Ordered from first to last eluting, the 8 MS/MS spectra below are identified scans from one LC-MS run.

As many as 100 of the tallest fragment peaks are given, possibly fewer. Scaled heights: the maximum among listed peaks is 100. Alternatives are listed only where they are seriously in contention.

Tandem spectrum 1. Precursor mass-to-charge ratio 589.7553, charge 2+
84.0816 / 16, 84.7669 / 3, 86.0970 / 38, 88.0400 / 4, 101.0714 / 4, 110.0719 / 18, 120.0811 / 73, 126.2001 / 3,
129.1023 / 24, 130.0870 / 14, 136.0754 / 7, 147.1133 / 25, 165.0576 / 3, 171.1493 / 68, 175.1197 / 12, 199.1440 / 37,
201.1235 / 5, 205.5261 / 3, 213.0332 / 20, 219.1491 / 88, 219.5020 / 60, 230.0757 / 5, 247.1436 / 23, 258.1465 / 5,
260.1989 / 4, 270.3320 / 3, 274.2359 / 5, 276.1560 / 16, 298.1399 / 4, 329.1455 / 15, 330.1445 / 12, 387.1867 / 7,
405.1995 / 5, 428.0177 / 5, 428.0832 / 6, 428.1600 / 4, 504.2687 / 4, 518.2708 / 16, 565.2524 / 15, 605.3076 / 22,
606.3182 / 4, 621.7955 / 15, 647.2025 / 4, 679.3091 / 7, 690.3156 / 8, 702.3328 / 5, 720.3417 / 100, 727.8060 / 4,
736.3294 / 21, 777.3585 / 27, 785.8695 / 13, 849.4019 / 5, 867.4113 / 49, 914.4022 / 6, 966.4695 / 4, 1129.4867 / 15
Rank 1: KEEEEEEEK, probability 90%
Assigned peaks:
- y1, 147.11
- y2, 276.16
- y3, 405.20
- b2, 258.15
- b3, 387.19
- y1-H2O, 129.10
- y1-NH3, 130.09
- imm(K-NH3), 84.08

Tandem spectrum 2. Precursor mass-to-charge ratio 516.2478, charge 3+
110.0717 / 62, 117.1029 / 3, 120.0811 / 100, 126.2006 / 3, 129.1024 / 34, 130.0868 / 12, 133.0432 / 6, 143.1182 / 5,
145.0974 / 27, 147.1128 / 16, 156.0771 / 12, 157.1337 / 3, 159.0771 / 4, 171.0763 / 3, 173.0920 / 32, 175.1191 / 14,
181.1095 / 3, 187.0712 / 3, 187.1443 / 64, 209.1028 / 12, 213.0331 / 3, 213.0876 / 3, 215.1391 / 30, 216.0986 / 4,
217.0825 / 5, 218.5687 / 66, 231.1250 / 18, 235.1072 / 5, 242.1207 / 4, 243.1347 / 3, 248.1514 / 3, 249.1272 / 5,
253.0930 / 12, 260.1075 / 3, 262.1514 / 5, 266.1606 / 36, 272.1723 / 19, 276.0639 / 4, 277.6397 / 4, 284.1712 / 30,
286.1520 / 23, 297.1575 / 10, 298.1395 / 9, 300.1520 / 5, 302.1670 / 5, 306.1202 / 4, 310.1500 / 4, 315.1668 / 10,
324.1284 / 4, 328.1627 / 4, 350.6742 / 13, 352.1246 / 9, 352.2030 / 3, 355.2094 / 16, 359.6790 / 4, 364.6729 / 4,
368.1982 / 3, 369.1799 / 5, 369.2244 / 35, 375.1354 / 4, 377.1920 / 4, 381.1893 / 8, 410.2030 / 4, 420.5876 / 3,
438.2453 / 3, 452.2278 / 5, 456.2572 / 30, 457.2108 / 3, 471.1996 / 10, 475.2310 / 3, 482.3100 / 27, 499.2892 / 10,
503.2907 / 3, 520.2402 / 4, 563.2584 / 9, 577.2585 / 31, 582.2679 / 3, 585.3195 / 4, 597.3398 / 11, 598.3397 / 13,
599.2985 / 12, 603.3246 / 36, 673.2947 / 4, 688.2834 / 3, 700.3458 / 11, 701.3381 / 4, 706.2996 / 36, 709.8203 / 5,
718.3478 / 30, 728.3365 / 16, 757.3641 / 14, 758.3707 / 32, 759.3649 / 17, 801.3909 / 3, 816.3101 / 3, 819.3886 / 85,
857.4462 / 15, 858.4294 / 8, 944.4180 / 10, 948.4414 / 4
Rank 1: KHDAFETDFTAHK, probability 99%
Assigned peaks:
- y1, 147.11
- y2, 284.17
- y3, 355.21
- y4, 456.26
- y5, 603.32
- y5 2+, 302.17
- y6, 718.35
- y6 2+, 359.68
- y7, 819.39
- y7 2+, 410.20
- y8, 948.44
- y12 2+, 709.82
- b2, 266.16
- b3, 381.19
- b4, 452.23
- b5, 599.30
- b5 2+, 300.15
- b6, 728.34
- b6 2+, 364.67
- b8, 944.42
- y1-H2O, 129.10
- y1-NH3, 130.09
- y4-H2O, 438.25
- y5-H2O, 585.32
- y6-H2O, 700.35
- y6-H2O 2+, 350.67
- y7-H2O, 801.39
- b2-H2O, 248.15
- b5-NH3, 582.27
- int. DA-CO, 159.08
- int. AH-CO, 181.11
- int. DA, 187.07
- int. AH, 209.10
- int. TD, 217.08
- int. HD, 253.09
- int. TAH, 310.15
- int. HDA, 324.13
- int. HDAF, 471.20
- imm(H), 110.07
- imm(F), 120.08
Apparently also in the isolation window: TAVC(cam)DIPPR, 2+, precursor 514.76. Ions: b2 173.09, y1 175.12, y2 272.17, y3 369.22, y4 482.31, y5 597.34, y6 757.36

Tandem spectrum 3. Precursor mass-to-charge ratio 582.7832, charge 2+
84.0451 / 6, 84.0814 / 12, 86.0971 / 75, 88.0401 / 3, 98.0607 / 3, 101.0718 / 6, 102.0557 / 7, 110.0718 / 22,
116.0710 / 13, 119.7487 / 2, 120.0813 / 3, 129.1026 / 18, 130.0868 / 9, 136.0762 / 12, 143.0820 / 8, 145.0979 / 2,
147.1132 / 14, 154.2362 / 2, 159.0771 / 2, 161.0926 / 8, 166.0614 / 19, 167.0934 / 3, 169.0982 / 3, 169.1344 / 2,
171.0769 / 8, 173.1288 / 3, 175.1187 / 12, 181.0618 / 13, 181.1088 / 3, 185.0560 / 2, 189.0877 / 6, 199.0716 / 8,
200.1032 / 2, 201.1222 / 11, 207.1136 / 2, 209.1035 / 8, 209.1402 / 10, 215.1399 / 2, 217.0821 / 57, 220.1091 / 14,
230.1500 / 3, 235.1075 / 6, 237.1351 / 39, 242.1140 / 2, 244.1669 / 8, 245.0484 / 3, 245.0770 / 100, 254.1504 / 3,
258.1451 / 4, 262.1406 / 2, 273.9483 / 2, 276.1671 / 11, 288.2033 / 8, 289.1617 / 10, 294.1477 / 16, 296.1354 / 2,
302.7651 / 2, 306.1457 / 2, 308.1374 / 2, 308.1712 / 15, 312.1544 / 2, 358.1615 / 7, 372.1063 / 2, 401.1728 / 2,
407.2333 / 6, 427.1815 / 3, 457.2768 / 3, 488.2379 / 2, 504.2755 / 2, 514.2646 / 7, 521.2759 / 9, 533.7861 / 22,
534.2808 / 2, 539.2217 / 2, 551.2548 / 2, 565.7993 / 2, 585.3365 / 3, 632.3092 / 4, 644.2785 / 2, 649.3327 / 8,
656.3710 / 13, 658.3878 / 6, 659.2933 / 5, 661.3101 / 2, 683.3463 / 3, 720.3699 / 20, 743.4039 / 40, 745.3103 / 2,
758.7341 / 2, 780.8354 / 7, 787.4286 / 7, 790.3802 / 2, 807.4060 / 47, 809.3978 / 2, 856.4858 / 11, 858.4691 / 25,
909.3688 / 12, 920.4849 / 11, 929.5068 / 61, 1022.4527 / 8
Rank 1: DEISAQNLM(ox)K, probability 99%
Assigned peaks:
- y1, 147.11
- y2, 294.15
- y3, 407.23
- y4, 521.28
- y5, 649.33
- y6, 720.37
- y7, 807.41
- y8, 920.48
- b2, 245.08
- b3, 358.16
- y1-H2O, 129.10
- y1-NH3, 130.09
- y2-CH4SO, 230.15
- y4-CH4SO, 457.28
- y5-CH4SO, 585.34
- y5-NH3, 632.31
- y6-CH4SO, 656.37
- y7-CH4SO, 743.40
- y7-NH3, 790.38
- y8-CH4SO, 856.49
- b4-H2O, 427.18
- a1, 88.04
- a2, 217.08
- imm(E-H2O), 84.05
- imm(K-NH3), 84.08
- imm(L/I), 86.10
- imm(Q), 101.07
- imm(E), 102.06

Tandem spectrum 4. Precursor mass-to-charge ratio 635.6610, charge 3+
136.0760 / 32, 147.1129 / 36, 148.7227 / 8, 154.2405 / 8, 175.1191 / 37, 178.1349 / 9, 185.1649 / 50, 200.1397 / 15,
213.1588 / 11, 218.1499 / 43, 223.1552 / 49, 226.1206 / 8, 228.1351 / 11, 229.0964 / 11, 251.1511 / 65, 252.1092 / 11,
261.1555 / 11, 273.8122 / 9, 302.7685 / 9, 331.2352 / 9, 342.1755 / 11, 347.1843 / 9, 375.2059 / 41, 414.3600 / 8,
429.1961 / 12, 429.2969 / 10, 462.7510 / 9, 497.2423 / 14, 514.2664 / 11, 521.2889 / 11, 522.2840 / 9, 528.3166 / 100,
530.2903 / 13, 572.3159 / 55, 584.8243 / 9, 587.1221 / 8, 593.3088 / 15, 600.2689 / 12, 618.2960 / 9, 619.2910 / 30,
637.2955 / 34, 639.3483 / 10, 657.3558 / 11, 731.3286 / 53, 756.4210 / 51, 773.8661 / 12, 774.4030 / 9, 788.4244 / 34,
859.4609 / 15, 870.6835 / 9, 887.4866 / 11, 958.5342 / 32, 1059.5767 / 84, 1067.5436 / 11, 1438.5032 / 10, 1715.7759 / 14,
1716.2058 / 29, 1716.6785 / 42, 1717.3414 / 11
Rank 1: HLNGVAM(ox)VHAENGDIIAK, probability 90%
Assigned peaks:
- y1, 147.11
- y2, 218.15
- y3, 331.24
- y8, 859.46
- y10, 1067.54
- y15 3+, 514.27
- b2, 251.15
- b5, 521.29
- b14 2+, 731.33
- y2-H2O, 200.14
- b3-H2O, 347.18
- a2, 223.16
- int. GVA, 228.14
- int. NGVA, 342.18

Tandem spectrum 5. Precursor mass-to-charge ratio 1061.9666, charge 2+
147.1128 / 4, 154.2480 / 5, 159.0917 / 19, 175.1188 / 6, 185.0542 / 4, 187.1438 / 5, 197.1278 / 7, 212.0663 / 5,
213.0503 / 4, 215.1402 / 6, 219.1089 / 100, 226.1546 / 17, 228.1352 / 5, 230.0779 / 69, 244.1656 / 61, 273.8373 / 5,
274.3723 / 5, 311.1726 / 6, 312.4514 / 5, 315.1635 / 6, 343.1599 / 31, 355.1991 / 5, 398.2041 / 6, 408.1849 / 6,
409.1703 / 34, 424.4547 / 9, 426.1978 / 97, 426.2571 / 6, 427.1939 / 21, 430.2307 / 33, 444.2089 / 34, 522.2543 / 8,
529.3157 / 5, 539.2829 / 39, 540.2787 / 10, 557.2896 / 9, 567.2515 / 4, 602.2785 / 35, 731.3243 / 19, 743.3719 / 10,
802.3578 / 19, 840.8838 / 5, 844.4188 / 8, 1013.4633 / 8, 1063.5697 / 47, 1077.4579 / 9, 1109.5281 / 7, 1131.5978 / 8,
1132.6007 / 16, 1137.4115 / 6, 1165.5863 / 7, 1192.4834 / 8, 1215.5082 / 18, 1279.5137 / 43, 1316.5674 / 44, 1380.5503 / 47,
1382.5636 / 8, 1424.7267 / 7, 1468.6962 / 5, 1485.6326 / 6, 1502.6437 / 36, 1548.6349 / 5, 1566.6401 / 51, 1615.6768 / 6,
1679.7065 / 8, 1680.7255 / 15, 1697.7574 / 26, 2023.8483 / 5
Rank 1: DNLTLWTSDM(ox)QAEGDGEPK, probability 99%
Assigned peaks:
- y1, 147.11
- y2, 244.17
- y4, 430.23
- y6, 602.28
- y7, 731.32
- y8, 802.36
- y10, 1077.46
- y11, 1192.48
- y12, 1279.51
- y13, 1380.55
- y14, 1566.64
- y15, 1679.71
- b2, 230.08
- b3, 343.16
- b4, 444.21
- b5, 557.29
- b6, 743.37
- b7, 844.42
- y2-H2O, 226.15
- y3-H2O, 355.20
- y12-CH4SO, 1215.51
- y13-CH4SO, 1316.57
- y14-CH4SO, 1502.64
- y14-H2O, 1548.63
- b2-H2O, 212.07
- b2-NH3, 213.05
- b4-H2O, 426.20
- b5-H2O, 539.28
- a3, 315.16
- int. LT-CO, 187.14
- int. LT-H2O, 197.13
- int. LT, 215.14
- int. NL, 228.14
- imm(W), 159.09

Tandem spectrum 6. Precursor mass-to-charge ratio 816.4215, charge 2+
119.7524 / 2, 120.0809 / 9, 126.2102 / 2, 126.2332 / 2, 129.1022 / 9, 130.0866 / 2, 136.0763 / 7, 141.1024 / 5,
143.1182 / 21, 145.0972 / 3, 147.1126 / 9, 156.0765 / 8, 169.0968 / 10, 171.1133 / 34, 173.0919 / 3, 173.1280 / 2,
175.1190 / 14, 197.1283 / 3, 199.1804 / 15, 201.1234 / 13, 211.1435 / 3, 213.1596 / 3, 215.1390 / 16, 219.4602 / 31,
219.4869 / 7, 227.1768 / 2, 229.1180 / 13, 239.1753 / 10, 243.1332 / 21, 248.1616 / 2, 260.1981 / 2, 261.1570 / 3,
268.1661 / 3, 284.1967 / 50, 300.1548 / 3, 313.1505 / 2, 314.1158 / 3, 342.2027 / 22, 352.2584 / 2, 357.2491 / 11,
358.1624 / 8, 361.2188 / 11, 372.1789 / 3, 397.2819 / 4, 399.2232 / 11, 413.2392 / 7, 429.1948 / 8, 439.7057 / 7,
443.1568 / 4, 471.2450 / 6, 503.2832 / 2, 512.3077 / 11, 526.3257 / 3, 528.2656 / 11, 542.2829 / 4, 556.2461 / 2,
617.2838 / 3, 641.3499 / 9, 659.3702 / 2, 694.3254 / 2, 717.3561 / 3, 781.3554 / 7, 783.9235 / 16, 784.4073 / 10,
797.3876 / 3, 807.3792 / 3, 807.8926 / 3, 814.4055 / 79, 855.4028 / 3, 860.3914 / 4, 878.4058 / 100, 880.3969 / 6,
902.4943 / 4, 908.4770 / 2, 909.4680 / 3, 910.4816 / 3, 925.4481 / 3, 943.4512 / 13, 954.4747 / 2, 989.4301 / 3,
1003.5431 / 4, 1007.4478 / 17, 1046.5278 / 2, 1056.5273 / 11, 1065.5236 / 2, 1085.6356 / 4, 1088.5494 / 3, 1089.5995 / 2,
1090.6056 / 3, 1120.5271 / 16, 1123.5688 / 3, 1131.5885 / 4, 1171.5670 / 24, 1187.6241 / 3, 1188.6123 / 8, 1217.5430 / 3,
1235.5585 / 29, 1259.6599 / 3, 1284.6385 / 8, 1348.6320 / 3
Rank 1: AVLIDLEPGTM(ox)DSVR, probability 99%
Assigned peaks:
- y1, 175.12
- y3, 361.22
- y7, 781.36
- y8, 878.41
- y8 2+, 439.71
- y9, 1007.45
- y10, 1120.53
- y11, 1235.56
- y12, 1348.63
- b2, 171.11
- b3, 284.20
- b4, 397.28
- b5, 512.31
- y7-CH4SO, 717.36
- y8-CH4SO, 814.41
- y8-H2O, 860.39
- y9-CH4SO, 943.45
- y9-H2O, 989.43
- y10-CH4SO, 1056.53
- y11-CH4SO, 1171.57
- y11-H2O, 1217.54
- y12-CH4SO, 1284.64
- a2, 143.12
- int. LID, 342.20
- int. DLE, 358.16
- int. IDLE, 471.25

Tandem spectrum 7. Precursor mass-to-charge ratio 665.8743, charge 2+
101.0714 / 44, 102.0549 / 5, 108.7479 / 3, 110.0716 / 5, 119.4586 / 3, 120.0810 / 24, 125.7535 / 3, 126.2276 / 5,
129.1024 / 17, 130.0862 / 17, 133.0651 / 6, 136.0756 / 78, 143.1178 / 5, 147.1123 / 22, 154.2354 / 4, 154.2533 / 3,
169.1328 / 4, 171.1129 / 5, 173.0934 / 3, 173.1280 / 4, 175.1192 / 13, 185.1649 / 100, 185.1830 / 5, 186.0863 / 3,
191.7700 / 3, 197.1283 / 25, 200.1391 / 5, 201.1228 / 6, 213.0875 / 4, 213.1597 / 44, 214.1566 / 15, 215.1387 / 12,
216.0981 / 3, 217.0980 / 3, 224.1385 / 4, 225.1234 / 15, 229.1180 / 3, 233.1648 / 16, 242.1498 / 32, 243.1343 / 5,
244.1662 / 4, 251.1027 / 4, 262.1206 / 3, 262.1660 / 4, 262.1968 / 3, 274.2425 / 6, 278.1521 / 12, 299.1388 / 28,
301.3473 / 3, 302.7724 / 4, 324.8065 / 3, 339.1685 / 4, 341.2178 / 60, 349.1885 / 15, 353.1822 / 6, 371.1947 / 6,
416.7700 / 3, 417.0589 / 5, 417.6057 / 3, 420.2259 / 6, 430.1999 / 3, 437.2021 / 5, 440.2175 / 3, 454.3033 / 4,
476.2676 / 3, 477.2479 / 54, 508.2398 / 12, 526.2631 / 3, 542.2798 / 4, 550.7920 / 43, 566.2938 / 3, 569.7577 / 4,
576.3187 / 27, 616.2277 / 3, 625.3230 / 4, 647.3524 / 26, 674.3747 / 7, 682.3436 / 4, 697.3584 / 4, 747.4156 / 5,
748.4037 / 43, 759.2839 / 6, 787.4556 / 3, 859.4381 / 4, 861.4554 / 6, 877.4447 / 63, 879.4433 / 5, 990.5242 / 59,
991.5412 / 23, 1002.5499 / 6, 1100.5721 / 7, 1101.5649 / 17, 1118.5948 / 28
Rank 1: VIQLETAVGAAMK, probability 99%
Assigned peaks:
- y1, 147.11
- y2, 278.15
- y3, 349.19
- y4, 420.23
- y5, 477.25
- y6, 576.32
- y7, 647.35
- y8, 748.40
- y9, 877.44
- y10, 990.52
- y11, 1118.59
- b2, 213.16
- b3, 341.22
- b4, 454.30
- y1-H2O, 129.10
- y1-NH3, 130.09
- y9-H2O, 859.44
- y11-H2O, 1100.57
- y11-NH3, 1101.56
- y11-H2O 2+, 550.79
- a2, 185.16
- int. AV-CO, 143.12
- int. AV, 171.11
- int. TA, 173.09
- int. IQ-CO, 214.16
- int. LE-CO, 215.14
- int. LE-H2O, 225.12
- int. IQ, 242.15
- int. LE, 243.13
- int. QLE-H2O, 353.18
- int. QLE, 371.19
- imm(Q), 101.07
- imm(E), 102.05

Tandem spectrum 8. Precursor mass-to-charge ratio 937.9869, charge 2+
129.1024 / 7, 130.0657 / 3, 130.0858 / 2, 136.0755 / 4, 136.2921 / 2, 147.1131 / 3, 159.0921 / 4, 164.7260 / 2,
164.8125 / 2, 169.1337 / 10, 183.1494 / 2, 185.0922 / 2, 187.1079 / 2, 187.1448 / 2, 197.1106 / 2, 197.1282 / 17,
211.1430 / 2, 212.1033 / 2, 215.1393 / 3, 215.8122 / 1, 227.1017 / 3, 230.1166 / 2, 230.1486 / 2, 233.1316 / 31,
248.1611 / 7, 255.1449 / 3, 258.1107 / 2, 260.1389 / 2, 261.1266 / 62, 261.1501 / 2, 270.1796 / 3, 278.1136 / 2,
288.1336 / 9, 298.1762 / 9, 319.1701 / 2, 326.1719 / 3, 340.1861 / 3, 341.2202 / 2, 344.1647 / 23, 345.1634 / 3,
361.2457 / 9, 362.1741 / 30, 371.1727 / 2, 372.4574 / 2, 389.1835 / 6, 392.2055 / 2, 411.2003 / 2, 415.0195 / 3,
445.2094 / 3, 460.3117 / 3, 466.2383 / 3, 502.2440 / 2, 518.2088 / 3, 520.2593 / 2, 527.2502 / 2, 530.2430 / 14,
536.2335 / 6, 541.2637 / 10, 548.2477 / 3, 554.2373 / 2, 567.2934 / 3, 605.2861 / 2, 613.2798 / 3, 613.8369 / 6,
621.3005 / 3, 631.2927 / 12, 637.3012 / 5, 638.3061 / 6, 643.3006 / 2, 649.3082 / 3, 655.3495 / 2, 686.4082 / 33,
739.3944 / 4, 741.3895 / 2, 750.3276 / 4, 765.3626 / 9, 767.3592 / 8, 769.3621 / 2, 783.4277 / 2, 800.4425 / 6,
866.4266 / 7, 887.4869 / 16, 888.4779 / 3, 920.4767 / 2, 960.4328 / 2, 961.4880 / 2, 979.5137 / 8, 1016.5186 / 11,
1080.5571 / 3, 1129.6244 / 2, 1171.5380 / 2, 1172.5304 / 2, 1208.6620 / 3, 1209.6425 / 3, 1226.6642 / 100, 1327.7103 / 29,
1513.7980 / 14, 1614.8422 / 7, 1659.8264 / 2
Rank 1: M(ox)LTWTPLESNPEVLTK, probability 99%
Assigned peaks:
- y1, 147.11
- y2, 248.16
- y3, 361.25
- y4, 460.31
- y6, 686.41
- y7, 800.44
- y8, 887.49
- y9, 1016.52
- y10, 1129.62
- y11, 1226.66
- y11 2+, 613.84
- y12, 1327.71
- y13, 1513.80
- y14, 1614.84
- b2, 261.13
- b3, 362.17
- b4, 548.25
- b5, 649.31
- y1-H2O, 129.10
- y1-NH3, 130.09
- y2-H2O, 230.15
- y7-NH3, 783.43
- y11-H2O, 1208.66
- y11-NH3, 1209.64
- y12-H2O 2+, 655.35
- b2-CH4SO, 197.13
- b3-CH4SO, 298.18
- b3-H2O, 344.16
- b4-H2O, 530.24
- b5-H2O, 631.29
- b10-H2O, 1171.54
- b10-NH3, 1172.53
- a2, 233.13
- a4, 520.26
- int. PL-CO, 183.15
- int. LT-CO, 187.14
- int. PL, 211.14
- int. NP, 212.10
- int. LT, 215.14
- int. PE, 227.10
- int. TW-CO, 260.14
- int. TW, 288.13
- int. PEV, 326.17
- int. PLE, 340.19
- int. TWT-H2O, 371.17
- int. TWT, 389.18
- int. PLESN, 541.26
- imm(W), 159.09

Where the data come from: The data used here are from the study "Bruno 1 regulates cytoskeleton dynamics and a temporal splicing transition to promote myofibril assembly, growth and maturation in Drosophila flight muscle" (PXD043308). Organism(s): Drosophila melanogaster. The sample: material: flight muscle. Enzyme: trypsin. The instrument was Q Exactive HF, and the fragmentation method was HCD.